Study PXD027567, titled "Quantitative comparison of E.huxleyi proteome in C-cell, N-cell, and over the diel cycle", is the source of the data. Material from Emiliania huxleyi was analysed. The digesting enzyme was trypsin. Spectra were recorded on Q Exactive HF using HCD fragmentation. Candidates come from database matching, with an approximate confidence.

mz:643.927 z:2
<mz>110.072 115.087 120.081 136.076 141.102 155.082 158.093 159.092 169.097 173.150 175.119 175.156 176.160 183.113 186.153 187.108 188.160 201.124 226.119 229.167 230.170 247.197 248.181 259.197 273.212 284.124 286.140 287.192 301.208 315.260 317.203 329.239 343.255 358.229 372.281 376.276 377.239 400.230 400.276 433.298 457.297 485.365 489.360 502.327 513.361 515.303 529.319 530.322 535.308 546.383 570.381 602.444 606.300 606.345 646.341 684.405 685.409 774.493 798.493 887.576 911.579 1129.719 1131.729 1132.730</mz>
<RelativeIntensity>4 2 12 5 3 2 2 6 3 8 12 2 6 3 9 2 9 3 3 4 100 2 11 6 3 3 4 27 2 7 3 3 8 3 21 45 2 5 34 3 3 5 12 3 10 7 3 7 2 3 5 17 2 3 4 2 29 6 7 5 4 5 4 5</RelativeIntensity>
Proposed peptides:
1. (tmt)-GLIGDILK(tmt) (confidence 99%)
Mods: a TMT 6/10/11-plex tag on the N-terminus and a TMT 6/10/11-plex tag on K8
Calculated monoisotopic mass: 1285.8375 Da
Bond coverage: 7 of 7
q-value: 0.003
Observed mass: 1285.839 Da
What each peak is:
m/z 376.276: y1
m/z 489.360: y2
m/z 602.444: y3
m/z 774.493: y5
m/z 887.576: y6
m/z 287.192: b1
m/z 400.276: b2
m/z 513.361: b3
m/z 570.381: b4
m/z 685.409: b5
m/z 798.493: b6
m/z 911.579: b7
m/z 259.197: a1
m/z 372.281: a2
m/z 485.365: a3
m/z 286.140: IGD internal
m/z 230.170: intact tag